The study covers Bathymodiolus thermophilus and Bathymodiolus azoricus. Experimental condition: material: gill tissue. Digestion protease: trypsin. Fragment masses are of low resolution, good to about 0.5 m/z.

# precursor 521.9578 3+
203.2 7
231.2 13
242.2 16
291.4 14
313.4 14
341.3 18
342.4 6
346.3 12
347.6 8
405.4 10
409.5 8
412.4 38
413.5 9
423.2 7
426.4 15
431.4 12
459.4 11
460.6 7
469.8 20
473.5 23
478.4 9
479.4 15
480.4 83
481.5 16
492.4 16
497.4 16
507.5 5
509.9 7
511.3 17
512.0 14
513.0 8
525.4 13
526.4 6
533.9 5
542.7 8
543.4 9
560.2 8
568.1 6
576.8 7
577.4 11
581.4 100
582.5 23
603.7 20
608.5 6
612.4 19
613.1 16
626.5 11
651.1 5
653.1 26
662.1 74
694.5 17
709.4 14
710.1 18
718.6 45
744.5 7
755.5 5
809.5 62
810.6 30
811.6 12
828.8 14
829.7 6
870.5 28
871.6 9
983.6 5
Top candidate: GAIVALTEDITGYLK
How sure: confident
Modifications: none | Molecular formula: C71H118N16O23 | Mass error: -2.6 ppm | Intensity explained: 66% | Bond coverage: 11 of 14 | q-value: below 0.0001
Peaks accounted for: 423.2 -> y(3); 480.4 -> y(4); 581.4 -> y(5); 291.4 -> y(5)(2+); 694.5 -> y(6); 809.5 -> y(7); 405.4 -> y(7)(2+); 469.8 -> y(8)(2+); 576.8 -> y(10)(2+); 612.4 -> y(11)(2+); 662.1 -> y(12)(2+); 718.6 -> y(13)(2+); 242.2 -> b(3); 341.3 -> b(4); 412.4 -> b(5); 525.4 -> b(6); 626.5 -> b(7); 755.5 -> b(8); 870.5 -> b(9); 983.6 -> b(10); 492.4 -> b(10)(2+); 608.5 -> b(7)-18; 533.9 -> b(11)-18(2+); 653.1 -> b(13)(2+) or y(12)-18(2+); 709.4 -> b(14)(2+) or y(13)-18(2+); 413.5 -> b(5) 13C; 481.5 -> y(4) 13C; 582.5 -> y(5) 13C; 810.6 -> y(7) 13C; 871.6 -> b(9) 13C